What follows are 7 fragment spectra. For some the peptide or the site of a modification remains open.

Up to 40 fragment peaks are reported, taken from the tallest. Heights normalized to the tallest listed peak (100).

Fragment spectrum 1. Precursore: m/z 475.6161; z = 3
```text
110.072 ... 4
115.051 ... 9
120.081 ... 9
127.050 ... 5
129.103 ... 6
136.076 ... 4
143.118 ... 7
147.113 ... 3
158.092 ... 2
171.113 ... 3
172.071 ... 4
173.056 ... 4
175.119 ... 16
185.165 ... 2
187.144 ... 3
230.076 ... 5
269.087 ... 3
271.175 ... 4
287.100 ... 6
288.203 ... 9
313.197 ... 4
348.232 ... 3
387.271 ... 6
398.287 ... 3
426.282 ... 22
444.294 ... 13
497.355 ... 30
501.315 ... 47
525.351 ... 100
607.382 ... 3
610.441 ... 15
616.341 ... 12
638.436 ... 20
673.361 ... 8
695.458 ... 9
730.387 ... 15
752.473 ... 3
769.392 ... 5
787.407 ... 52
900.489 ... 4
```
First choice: [+57.0215]-RVLVIGGGDGGVLR [medium]
Peak assignments: y1 175.12 | y2 288.20 | y3 387.27 | y4 444.29 | y5 501.32 | y6 616.34 | y7 673.36 | y8 730.39 | y9 787.41 | y10 900.49 | b2 313.20 | b3 426.28 | b4 525.35 | b5 638.44 | b6 695.46 | b6^2 348.23 | b7 752.47 | y1-NH3 158.09 | y2-NH3 271.18 | y9-H2O 769.39 | a3 398.29 | a4 497.36 | a5 610.44 | int. GG 115.05 | int. IG-CO 143.12 | int. IG 171.11 | int. GGG 172.07 | int. GD 173.06 | int. GGD 230.08 | int. GGGD 287.10

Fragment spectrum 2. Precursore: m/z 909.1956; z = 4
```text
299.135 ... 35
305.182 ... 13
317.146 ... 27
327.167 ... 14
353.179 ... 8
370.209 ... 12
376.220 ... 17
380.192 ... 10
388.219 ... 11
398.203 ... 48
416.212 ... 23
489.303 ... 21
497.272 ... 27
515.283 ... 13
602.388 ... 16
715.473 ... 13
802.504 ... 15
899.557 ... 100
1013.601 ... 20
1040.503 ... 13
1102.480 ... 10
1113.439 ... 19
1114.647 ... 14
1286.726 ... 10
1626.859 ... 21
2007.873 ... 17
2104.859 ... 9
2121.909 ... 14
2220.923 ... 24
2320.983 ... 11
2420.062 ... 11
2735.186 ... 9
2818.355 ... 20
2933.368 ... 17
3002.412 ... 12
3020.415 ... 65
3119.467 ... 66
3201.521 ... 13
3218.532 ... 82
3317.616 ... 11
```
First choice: ASGTVVVSDSGDFASIGQYKPQDATTNPSLILAASK with a calcium ion in place of two protons (+37.947 Da) (unlocalised) [low]
Peak assignments: y3 305.18 | y4 376.22 | y5 489.30 | y6 602.39 | y7 715.47 | y8 802.50 | y9 899.56 | y10 1013.60 | y11 1114.65 | y13 1286.73 | y16 1626.86 | y28 2933.37 | y29 3020.42 | y30 3119.47 | y30^3 1040.50 | y31 3218.53 | y32 3317.62 | b4 317.15 | b5 416.21 | b6 515.28 | b12 1113.44 | b20 2007.87 | b27 2735.19 | y29-H2O 3002.41 | y31-NH3 3201.52 | b4-H2O 299.14 | b5-H2O 398.20 | b6-H2O 497.27 | a5 388.22

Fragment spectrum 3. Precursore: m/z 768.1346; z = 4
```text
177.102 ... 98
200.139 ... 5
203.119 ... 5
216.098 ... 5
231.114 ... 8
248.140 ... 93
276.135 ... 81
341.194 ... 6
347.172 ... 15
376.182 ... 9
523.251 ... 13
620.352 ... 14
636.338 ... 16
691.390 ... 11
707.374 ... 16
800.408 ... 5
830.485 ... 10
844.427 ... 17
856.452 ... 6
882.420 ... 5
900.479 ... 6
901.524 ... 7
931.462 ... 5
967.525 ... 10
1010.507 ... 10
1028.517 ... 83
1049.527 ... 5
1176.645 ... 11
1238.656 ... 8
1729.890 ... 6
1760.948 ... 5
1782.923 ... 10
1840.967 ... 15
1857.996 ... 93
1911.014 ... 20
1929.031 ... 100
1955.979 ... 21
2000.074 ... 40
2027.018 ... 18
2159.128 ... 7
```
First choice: unassigned

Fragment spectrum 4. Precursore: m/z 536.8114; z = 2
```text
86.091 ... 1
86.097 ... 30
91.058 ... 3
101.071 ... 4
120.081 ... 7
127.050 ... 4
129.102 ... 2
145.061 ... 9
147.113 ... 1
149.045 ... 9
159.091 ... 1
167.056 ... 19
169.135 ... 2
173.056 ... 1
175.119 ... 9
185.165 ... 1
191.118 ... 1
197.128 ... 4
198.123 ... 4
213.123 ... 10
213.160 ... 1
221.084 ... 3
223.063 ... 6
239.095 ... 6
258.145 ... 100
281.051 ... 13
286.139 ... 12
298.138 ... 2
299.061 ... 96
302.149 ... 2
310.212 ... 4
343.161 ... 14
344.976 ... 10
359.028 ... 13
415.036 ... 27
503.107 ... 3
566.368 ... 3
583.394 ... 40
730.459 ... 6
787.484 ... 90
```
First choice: [+57.0215]-DIGFPVIVR [fairly high]; else D[+57.0215]IGFPVIVR [very low]
These differ only in where the modification sits.
Error: +0.5 ppm
Peak assignments for the leading candidate: y1 175.12 | y5 583.39 | y6 730.46 | y7 787.48 | b1 173.06 | b2 286.14 | b3 343.16 | y5-NH3 566.37 | a1 145.06 | a2 258.15 | int. PV-CO 169.14 | int. VI-CO 185.17 | int. PV 197.13 | int. VI 213.16 | int. GFP 302.15 | int. PVI 310.21 | immonium L/I 86.10 | immonium F 120.08

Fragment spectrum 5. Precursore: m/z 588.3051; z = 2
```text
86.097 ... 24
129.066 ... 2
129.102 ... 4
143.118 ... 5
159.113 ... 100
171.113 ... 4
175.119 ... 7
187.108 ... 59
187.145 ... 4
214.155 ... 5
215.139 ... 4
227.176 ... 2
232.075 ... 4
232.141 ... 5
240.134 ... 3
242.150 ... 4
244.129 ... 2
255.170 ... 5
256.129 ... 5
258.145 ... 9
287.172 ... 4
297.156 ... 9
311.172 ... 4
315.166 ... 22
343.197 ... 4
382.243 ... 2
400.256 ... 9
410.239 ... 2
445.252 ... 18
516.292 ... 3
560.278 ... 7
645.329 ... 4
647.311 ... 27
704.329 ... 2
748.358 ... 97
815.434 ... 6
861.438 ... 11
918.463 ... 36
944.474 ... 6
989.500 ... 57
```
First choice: SVAGITSDNVGR [high]
Error: +1.2 ppm
Peak assignments: y1 175.12 | y2 232.14 | y4 445.25 | y5 560.28 | y6 647.31 | y7 748.36 | y8 861.44 | y9 918.46 | y10 989.50 | b2 187.11 | b3 258.15 | b4 315.17 | b10 944.47 | b3-H2O 240.13 | b4-H2O 297.16 | b5-H2O 410.24 | a2 159.11 | a4 287.17 | int. AG 129.07 | int. VA-CO 143.12 | int. VA 171.11 | int. IT-CO 187.15 | int. IT 215.14 | int. AGI 242.15 | int. AGIT 343.20 | immonium L/I 86.10

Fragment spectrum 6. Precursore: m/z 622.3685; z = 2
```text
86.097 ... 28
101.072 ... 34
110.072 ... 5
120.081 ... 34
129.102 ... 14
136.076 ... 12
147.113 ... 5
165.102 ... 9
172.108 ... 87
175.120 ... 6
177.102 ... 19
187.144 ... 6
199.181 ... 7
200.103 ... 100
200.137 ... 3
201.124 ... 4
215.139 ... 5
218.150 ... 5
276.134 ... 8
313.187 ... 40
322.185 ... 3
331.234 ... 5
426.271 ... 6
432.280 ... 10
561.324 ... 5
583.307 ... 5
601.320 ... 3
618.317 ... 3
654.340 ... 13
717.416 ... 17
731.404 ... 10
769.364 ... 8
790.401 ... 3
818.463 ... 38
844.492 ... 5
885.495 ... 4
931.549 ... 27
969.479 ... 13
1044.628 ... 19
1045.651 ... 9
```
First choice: [+57.0215]-AALLTGVETLAK [medium]
Peak assignments: y1 147.11 | y2 218.15 | y3 331.23 | y4 432.28 | y5 561.32 | y7 717.42 | y8 818.46 | y9 931.55 | y10 1044.63 | b2 200.10 | b3 313.19 | b4 426.27 | y1-H2O 129.10 | y2-NH3 201.12 | y6-NH3^2 322.19 | a1 101.07 | a2 172.11 | int. LT-CO 187.14 | int. LT 215.14 | immonium L/I 86.10

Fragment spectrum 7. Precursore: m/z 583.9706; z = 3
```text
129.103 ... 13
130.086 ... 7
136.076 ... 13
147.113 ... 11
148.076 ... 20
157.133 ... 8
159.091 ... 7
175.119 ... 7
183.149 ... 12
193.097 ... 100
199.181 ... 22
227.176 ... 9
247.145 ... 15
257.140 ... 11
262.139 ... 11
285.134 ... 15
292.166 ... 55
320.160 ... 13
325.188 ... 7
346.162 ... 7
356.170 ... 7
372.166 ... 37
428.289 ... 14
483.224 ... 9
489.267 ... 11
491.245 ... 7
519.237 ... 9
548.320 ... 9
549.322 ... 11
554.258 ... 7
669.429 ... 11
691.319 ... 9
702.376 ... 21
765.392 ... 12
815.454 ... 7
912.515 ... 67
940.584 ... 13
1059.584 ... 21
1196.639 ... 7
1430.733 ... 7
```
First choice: [+57.0215]-YVYAHFPINVNLDK [medium]
Peak assignments: y1 147.11 | y2 262.14 | y4 489.27 | y6 702.38 | y7 815.45 | y8 912.52 | y9 1059.58 | y10 1196.64 | y12 1430.73 | b2 320.16 | b3 483.22 | b4 554.26 | b5 691.32 | b5^2 346.16 | y1-H2O 129.10 | y1-NH3 130.09 | a1 193.10 | a2 292.17 | int. HF-CO 257.14 | int. HF 285.13 | int. PIN 325.19 | int. AHF 356.17 | int. YAH 372.17 | int. YAHF 519.24 | immonium Y 136.08

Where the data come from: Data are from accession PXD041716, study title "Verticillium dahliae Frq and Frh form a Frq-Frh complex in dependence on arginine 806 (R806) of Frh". Origin (species): Verticillium dahliae JR2. Proteins were digested with trypsin. What were the spectra measured on? Q Exactive HF. Where isotope peaks gave a fragment's charge, it was converted to its singly charged m/z.